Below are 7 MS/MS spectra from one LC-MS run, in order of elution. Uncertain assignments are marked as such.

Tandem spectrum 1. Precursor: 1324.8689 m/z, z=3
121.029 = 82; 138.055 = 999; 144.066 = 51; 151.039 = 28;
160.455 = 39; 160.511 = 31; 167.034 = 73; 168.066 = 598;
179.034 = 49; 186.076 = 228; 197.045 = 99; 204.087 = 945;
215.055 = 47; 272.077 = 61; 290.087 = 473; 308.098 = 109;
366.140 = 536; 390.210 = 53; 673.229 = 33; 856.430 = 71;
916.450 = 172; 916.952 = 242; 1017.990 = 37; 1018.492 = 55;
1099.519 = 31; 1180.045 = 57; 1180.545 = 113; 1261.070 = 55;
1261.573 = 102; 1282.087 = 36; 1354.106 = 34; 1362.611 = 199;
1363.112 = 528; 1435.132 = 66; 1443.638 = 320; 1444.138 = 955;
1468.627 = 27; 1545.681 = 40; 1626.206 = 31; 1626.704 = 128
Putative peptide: not identified

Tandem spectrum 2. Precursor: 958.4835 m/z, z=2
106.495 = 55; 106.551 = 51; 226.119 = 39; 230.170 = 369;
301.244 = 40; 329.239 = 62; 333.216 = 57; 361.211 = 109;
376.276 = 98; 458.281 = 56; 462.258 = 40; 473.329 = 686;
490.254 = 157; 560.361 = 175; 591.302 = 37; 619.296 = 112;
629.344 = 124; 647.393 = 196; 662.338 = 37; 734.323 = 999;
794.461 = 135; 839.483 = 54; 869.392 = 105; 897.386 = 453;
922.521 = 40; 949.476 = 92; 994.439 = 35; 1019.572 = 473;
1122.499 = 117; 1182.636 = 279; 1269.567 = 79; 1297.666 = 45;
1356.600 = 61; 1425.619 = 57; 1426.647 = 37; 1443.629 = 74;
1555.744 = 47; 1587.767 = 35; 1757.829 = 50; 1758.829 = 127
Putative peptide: (tmt)-MEEDYPQFSSPK(tmt)
ID confidence: very high, 99%
PTMs: a TMT 6/10/11-plex tag on the N-terminus and a TMT 6/10/11-plex tag on K12
Mass error: +4.5 ppm
Annotation: 226.119 internal PQ; 230.170 tag ion; 333.216 a1; 361.211 b1; 376.276 y1; 462.258 a2; 473.329 y2; 490.254 b2; 560.361 y3; 591.302 a3; 619.296 b3; 647.393 y4; 734.323 b4; 794.461 y5; 869.392 a5; 897.386 b5; 922.521 y6; 949.476 prec-H2O^2; 994.439 b6; 1019.572 y7; 1122.499 b7; 1182.636 y8; 1269.567 b8; 1297.666 y9; 1356.600 b9; 1425.619 b10-H2O; 1443.629 b10; 1555.744 y11

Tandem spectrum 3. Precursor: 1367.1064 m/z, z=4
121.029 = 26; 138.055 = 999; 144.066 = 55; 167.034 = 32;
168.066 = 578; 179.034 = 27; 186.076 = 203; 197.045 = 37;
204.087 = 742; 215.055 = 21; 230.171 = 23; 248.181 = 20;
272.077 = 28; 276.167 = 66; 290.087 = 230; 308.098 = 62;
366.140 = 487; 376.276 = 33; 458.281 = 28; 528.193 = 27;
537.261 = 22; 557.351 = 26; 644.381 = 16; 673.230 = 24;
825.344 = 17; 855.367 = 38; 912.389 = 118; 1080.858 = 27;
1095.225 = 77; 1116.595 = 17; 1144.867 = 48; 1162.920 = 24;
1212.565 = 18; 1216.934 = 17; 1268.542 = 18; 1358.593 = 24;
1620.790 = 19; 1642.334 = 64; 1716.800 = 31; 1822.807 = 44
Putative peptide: unassigned

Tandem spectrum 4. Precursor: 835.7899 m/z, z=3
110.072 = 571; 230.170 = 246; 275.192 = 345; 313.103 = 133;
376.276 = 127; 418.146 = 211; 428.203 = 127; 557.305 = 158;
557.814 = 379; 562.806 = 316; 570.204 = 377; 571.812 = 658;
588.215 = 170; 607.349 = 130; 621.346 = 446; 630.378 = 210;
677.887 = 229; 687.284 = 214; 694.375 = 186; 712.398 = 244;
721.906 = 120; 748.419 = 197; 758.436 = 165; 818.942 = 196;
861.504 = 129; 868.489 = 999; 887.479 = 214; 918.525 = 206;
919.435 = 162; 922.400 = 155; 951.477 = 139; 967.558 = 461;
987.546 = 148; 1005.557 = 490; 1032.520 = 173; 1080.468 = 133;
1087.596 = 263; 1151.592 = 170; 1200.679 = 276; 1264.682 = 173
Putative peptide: (tmt)-GSIFNLGSHVLSLEQGNM(ox)K(tmt)
ID confidence: very high, 99%
PTMs: a TMT 6/10/11-plex tag on the N-terminus, oxidation on M18 and a TMT 6/10/11-plex tag on K19
Mass error: +0.6 ppm
Annotation: 110.072 immonium H; 230.170 tag ion; 376.276 y1; 562.806 b9-H2O^2; 571.812 b9^2; 621.346 b10^2; 630.378 y4-CH4SO; 677.887 b11^2; 694.375 y4; 712.398 b12-H2O^2; 748.419 b5; 758.436 y5-CH4SO; 861.504 b6; 887.479 y6-CH4SO; 918.525 b7; 951.477 y6; 987.546 b8-H2O; 1005.557 b8; 1087.596 y8-CH4SO; 1151.592 y8; 1200.679 y9-CH4SO; 1264.682 y9

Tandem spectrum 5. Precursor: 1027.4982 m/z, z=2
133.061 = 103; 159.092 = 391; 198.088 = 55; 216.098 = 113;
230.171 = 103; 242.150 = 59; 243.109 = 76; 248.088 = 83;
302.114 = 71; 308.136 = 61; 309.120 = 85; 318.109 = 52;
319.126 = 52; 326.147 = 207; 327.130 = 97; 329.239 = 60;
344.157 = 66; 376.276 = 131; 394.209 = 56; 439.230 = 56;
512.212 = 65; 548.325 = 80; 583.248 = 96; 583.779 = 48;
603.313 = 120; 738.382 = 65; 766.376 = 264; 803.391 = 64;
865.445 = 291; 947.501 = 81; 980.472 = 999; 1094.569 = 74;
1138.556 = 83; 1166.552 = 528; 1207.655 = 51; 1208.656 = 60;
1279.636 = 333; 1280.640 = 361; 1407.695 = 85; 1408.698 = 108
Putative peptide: (tmt)-VC(cam)NYVDWIQNTIADN
ID confidence: very high, 99%
PTMs: a TMT 6/10/11-plex tag on the N-terminus and carbamidomethylation on C2
Mass error: +2.0 ppm
Annotation: 133.061 y1; 159.092 immonium W; 198.088 internal NT-H2O; 216.098 internal NT; 230.171 tag ion; 242.150 internal IQ; 243.109 internal QN; 248.088 y2; 302.114 internal DW; 319.126 y3; 326.147 internal QNT-H2O; 329.239 b1; 344.157 internal QNT; 603.313 b3; 738.382 a4; 766.376 b4; 865.445 b5; 980.472 b6; 1138.556 a7; 1166.552 b7; 1279.636 b8; 1280.640 b8 13C; 1407.695 b9; 1408.698 b9 13C

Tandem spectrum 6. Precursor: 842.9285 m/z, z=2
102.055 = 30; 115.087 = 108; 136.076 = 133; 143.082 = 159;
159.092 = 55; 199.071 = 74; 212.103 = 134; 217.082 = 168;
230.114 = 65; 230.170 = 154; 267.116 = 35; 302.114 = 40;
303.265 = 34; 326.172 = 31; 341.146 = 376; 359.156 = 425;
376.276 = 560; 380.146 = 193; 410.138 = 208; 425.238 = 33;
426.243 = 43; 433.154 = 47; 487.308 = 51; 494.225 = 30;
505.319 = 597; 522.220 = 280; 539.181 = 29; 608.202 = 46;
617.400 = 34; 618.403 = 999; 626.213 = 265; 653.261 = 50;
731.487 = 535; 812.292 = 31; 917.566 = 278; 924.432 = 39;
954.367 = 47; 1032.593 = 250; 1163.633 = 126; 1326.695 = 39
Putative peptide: unidentified

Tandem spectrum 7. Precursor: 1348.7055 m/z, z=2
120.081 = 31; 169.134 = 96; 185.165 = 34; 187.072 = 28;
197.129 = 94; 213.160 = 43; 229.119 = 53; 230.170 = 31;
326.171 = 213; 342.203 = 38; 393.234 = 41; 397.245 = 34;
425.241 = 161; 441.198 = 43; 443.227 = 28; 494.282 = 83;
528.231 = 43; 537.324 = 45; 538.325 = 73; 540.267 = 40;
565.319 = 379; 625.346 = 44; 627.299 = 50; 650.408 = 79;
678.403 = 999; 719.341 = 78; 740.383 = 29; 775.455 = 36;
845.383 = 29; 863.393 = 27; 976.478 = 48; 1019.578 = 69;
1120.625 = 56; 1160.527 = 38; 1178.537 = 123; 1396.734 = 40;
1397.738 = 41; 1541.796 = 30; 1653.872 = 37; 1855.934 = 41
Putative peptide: (tmt)-YTALPPFTFESGISDPVEVIVEG
ID confidence: high, 90%
PTMs: a TMT 6/10/11-plex tag on the N-terminus
Mass error: +4.8 ppm
Annotation: 120.081 immonium F; 169.134 internal PV-CO; 185.165 internal VI-CO; 187.072 y2-H2O; 197.129 internal PV; 213.160 internal VI; 229.119 internal VE; 230.170 tag ion; 326.171 internal PVE; 342.203 internal EVI; 393.234 b1; 425.241 internal PVEV; 441.198 internal DPVE; 443.227 internal PPFT; 494.282 b2; 537.324 a3; 538.325 internal PVEVI; 565.319 b3; 650.408 a4; 678.403 b4; 719.341 internal PPFTFE; 775.455 b5; 1019.578 b7; 1120.625 b8; 1396.734 b10; 1397.738 b10 13C; 1653.872 b13; 1855.934 b15

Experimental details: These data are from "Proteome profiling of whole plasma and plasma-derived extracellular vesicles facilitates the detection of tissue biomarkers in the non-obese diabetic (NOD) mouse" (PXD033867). Source species: Mus musculus. Plasma from pre-diabetic NOD mice (a type 1 diabetes model) was profiled as whole depleted plasma and as plasma-derived extracellular vesicle fractions. The aim was to test whether parallel analysis increases proteome depth and helps find tissue-enriched proteins. Sample details: strain: NOD; fraction: HiRIEF fraction 01. Protease for the digest: trypsin. Mass spectrometer Q Exactive HF, fragmentation HCD.